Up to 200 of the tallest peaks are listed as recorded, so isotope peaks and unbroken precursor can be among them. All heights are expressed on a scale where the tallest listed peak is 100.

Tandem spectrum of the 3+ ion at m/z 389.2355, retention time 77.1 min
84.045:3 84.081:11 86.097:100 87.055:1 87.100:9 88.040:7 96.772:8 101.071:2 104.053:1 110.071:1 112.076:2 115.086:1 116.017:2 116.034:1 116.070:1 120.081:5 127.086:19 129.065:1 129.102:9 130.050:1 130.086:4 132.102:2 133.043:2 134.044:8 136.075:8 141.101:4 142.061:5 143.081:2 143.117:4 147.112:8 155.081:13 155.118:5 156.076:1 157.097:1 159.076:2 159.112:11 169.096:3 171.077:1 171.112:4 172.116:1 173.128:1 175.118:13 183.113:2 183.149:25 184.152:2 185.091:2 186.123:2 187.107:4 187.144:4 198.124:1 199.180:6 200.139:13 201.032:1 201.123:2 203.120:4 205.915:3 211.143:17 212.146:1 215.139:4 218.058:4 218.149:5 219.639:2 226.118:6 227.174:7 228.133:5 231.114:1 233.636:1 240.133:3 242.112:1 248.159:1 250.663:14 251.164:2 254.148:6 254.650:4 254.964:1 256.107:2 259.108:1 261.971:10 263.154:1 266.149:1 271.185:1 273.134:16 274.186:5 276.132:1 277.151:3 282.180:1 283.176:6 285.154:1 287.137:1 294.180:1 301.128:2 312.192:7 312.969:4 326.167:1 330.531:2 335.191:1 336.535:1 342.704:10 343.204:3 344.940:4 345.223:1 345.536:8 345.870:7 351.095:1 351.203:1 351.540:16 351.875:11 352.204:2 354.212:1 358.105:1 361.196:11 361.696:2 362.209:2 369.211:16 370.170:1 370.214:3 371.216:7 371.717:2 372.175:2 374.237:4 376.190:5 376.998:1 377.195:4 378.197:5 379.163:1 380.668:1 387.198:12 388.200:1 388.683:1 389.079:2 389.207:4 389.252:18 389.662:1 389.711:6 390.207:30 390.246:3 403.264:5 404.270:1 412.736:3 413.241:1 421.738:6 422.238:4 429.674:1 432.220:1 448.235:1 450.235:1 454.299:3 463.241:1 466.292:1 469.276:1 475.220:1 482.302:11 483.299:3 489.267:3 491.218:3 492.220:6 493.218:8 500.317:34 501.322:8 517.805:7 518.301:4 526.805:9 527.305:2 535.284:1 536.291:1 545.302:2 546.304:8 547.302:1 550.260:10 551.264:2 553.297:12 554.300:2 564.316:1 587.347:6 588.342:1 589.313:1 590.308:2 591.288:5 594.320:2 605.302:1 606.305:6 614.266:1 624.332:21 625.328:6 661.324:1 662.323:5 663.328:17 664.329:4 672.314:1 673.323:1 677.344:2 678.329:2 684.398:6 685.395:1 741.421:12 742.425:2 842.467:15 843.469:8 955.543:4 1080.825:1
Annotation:
147.112  y1
218.149  y2
403.264  y3
500.317  y4
250.663  y4 2+
587.347  y5
294.180  y5 2+
684.398  y6
342.704  y6 2+
741.421  y7
371.216  y7 2+
842.467  y8
421.738  y8 2+
955.543  y9
526.805  y10 2+
351.540  y10 3+
211.143  b2
482.302  b5
129.102  y1-H2O
130.086  y1-NH3
200.139  y2-H2O
201.123  y2-NH3
362.209  y7-H2O 2+
412.736  y8-H2O 2+
469.276  y9-H2O 2+
517.805  y10-H2O 2+
183.149  a2
454.299  a5
242.112  internal GPS
312.192  internal PLT
354.212  internal PK(cam)A
369.211  internal PLTG
553.297  internal PLTGPS
84.081  imm. K-NH3
86.097  imm. L/I
87.100  imm. L/I M+1
184.152  a2 M+1
212.146  b2 M+1
251.164  y4 2+ M+1
343.204  y6 2+ M+1
351.875  y10 3+ M+1
370.214  internal PLTG M+1
371.717  y7 2+ M+1
404.270  y3 M+1
413.241  y8-H2O 2+ M+1
422.238  y8 2+ M+1
501.322  y4 M+1
518.301  y10-H2O 2+ M+1
527.305  y10 2+ M+1
554.300  internal PLTGPS M+1
685.395  y6 M+1
742.425  y7 M+1
843.469  y8 M+1
Best candidate: IPLTGPSPK(cam)AK (90%)
PTMs: carbamidomethylation on K9 | Molecular formula: C53H92N14O15 | Error: -1.7 ppm | Intensity explained: 45% | Bonds covered: 10 of 10 | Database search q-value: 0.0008

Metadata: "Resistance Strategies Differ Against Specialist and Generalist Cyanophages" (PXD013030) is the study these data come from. Conditions of this sample: organism: Synechococcus; treatment: cyanophage infection. Cleaved with trypsin. The instrument was Q Exactive, and the fragmentation method was HCD.